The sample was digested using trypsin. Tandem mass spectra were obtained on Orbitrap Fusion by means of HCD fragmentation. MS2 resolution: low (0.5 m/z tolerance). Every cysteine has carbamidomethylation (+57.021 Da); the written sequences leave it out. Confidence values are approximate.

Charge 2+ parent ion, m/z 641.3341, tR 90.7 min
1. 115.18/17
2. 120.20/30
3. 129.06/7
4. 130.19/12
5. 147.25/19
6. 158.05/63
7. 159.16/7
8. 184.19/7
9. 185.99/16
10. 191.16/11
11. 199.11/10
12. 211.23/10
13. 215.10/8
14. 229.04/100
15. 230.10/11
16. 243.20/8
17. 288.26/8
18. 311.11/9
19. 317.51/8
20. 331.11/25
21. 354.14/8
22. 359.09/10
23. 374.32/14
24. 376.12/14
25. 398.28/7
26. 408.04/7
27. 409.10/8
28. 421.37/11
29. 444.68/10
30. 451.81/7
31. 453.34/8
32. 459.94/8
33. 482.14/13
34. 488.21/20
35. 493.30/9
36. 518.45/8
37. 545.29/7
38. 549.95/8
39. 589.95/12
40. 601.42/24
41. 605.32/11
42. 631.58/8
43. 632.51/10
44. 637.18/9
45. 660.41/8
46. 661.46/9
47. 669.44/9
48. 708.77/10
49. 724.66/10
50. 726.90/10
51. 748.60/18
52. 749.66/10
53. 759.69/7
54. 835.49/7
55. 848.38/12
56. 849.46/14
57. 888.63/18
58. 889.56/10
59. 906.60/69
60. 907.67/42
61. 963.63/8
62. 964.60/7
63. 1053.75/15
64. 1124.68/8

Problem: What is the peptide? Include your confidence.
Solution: (carb)-NAFGTFLNGAVK, high, 85%

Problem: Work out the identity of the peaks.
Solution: 120.20 is Imm-F; 129.06 is y1-H2O; 130.19 is a1 or y1-NH3; 147.25 is y1; 158.05 is b1; 211.23 is b2-H2O; 229.04 is b2; 317.51 is y3; 359.09 is b3-NH3; 374.32 is y4; 376.12 is b3; 488.21 is y5; 601.42 is y6; 632.51 is prec-H2O^2+; 748.60 is y7; 749.66 is y7 M+1; 849.46 is y8; 888.63 is y9-H2O; 889.56 is y9-H2O M+1; 906.60 is y9; 907.67 is y9 M+1; 1053.75 is y10; 1124.68 is y11

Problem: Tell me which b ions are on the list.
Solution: b1, b2 and b3.

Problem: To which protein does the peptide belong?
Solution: Granule-associated 11 kDa protein (gap11, Q8GPM0), residues 25 to 36; it is shared, with other genes numbering 1.